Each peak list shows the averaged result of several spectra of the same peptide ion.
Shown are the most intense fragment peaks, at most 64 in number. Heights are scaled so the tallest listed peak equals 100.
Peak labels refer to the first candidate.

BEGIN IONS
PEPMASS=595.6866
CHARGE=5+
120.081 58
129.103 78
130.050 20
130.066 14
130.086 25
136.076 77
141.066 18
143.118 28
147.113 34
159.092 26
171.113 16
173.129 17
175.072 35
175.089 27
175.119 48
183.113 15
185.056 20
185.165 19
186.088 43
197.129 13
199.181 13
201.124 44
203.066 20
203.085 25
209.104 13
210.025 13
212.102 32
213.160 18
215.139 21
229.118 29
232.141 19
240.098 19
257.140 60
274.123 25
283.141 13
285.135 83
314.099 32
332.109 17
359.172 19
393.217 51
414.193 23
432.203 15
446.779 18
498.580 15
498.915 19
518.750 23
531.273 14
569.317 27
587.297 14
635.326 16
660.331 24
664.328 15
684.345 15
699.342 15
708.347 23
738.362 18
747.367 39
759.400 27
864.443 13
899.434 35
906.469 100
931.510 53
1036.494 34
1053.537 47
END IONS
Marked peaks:
| m/z | ion |
|---|---|
| 175.119 | y1 |
| 569.317 | y5 |
| 684.345 | y6 |
| 899.434 | y8 |
| 1036.494 | y9 |
| 518.750 | y9^2 |
| 747.367 | y13^2 |
| 498.580 | y13^3 |
| 203.066 | b2 |
| 332.109 | b3 |
| 738.362 | y13-H2O^2 |
| 185.056 | b2-H2O |
| 314.099 | b3-H2O |
| 175.072 | a2 |
| 283.141 | internal-APN |
| 359.172 | internal-PNF |
| 120.081 | immonium F |
| 498.915 | y13^3+i |
Peptide: DSEIDAHKQESGIAPNFVHSQDGSHLR (prob. 0.90)
Modifications: none; Formula: C125H192N40O45; Share of listed intensity explained: 26%; Bonds covered: 8 of 26; Stretches of unproven order: D1-S2, I4-A14, P15-V18, S20-Q21, G23-L26

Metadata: Material from Escherichia coli was analysed. Peptides were fragmented with HCD.